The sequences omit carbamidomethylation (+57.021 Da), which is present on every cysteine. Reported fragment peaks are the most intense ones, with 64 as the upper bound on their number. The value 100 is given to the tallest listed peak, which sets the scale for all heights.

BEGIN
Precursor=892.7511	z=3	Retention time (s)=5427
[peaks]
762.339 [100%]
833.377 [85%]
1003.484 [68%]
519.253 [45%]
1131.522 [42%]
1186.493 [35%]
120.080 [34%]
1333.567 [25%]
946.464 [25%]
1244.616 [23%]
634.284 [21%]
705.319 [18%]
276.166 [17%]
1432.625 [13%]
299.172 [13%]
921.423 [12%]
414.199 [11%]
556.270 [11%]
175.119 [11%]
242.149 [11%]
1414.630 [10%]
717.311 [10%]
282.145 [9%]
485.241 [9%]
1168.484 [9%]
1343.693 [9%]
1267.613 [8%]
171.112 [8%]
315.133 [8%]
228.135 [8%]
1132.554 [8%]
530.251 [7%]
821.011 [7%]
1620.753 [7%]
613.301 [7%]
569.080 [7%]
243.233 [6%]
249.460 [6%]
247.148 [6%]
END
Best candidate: VADGAAAGAEDEEFVLQGLAGADGGETR (secure)
Formula: C111H174N32O45
Matched intensity: 87%
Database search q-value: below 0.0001
From protein: G-patch domain-containing protein (TGME49_233080, A0A125YSI1)
Protein positions: 393-420
Organism: Toxoplasma gondii
Observed mass: 2675.231 Da
Order not shown by the fragments: V1-A2, D3-A5, A9-E13, G24-E26
Explained peaks: 175.119 y1; 276.166 y2; 519.253 y5; 634.284 y6; 705.319 y7; 762.339 y8; 833.377 y9; 946.464 y10; 1003.484 y11; 1131.522 y12; 1244.616 y13; 1343.693 y14; 171.112 b2; 414.199 b5; 485.241 b6; 556.270 b7; 613.301 b8; 1186.493 b13; 1333.567 b14; 1432.625 b15; 1168.484 b13-H2O; 1414.630 b15-H2O; 242.149 LQ internal; 299.172 LQG internal; 315.133 ADGA internal; 120.080 imm. F

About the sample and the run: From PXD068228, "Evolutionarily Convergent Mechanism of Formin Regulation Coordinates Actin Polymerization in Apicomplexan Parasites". This sample is of Toxoplasma gondii ME49 origin. Sample details: strain: ME49; extract: in-gel tryptic digest. Proteins were digested with trypsin. MS used: Orbitrap Eclipse.